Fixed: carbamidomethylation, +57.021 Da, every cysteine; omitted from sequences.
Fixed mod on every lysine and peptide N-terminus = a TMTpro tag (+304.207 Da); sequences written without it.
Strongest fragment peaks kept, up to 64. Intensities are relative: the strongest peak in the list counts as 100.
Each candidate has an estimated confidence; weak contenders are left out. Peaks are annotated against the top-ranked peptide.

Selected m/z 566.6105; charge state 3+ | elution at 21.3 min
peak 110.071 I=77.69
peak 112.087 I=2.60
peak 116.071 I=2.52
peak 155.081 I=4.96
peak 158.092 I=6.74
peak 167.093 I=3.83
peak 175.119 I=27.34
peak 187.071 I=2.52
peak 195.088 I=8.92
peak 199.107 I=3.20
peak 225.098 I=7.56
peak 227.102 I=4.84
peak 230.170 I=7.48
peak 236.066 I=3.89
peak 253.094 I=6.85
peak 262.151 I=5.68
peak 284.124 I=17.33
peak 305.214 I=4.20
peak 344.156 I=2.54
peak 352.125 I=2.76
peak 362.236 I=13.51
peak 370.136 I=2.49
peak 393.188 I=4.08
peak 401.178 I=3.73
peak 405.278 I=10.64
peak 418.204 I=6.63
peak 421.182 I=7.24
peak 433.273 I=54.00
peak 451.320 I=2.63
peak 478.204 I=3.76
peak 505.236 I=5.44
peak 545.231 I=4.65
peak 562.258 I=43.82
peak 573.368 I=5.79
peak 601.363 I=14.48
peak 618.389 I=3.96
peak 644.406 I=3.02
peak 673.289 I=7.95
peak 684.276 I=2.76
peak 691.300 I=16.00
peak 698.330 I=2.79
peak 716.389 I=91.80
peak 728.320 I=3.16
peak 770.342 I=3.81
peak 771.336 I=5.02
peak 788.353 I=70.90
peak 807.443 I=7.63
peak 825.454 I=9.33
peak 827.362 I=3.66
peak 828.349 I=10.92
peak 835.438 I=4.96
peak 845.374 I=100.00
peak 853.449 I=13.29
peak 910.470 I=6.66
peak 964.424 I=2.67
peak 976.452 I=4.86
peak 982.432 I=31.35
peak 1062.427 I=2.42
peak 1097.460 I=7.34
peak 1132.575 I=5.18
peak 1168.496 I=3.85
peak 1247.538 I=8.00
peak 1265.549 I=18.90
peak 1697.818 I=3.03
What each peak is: 175.119 -> y1, 418.204 -> y4, 505.236 -> y5, 562.258 -> y6, 691.300 -> y7, 788.353 -> y8, 845.374 -> y9, 982.432 -> y10, 1097.460 -> y11, 1168.496 -> y12, 1265.549 -> y13, 362.236 -> b1, 433.273 -> b2, 601.363 -> b4, 716.389 -> b5, 853.449 -> b6, 910.470 -> b7, 158.092 -> y1-NH3, 344.156 -> y3-NH3, 401.178 -> y4-NH3, 545.231 -> y6-NH3, 673.289 -> y7-H2O, 770.342 -> y8-H2O, 827.362 -> y9-H2O, 828.349 -> y9-NH3, 964.424 -> y10-H2O, 1247.538 -> y13-H2O, 835.438 -> b6-H2O, 405.278 -> a2, 573.368 -> a4, 825.454 -> a6, 1697.818 -> precursor, 155.081 -> internal GP, 167.093 -> internal HG-CO, 187.071 -> internal AD, 195.088 -> internal HG, 199.107 -> internal PE-CO, 225.098 -> internal DH-CO, 227.102 -> internal PE, 253.094 -> internal DH, 284.124 -> internal PAD, 421.182 -> internal PADH, 478.204 -> internal PADHG, 110.071 -> H immonium, 112.087 -> R-NH3 immonium, 305.214 -> tag ion
Hits: {"GAPADHGPEGSGGER": "firm, 99%"}
Modified residues: only the fixed ones | Chemical formula: C63[13C]7H109N21[15N]2O26 | Monoisotopic mass: 1696.8090 Da | Mass error: +0.4 ppm | Intensity explained: 91% | Bonds covered: 12 of 14 | Source protein: Translocation protein SEC62 (Sec62, Q8BU14) | Residues: 325-339 | Organism: Mus musculus | Observed mass: 1696.810 Da | Residues whose order the peaks leave open: G12-E14

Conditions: Sampled organism(s): Mus musculus. The sample: material: chondrocytes; extract: total protein (unenriched); fraction: 08. The protease used was trypsin. Mass spectrometer: Orbitrap Fusion Lumos.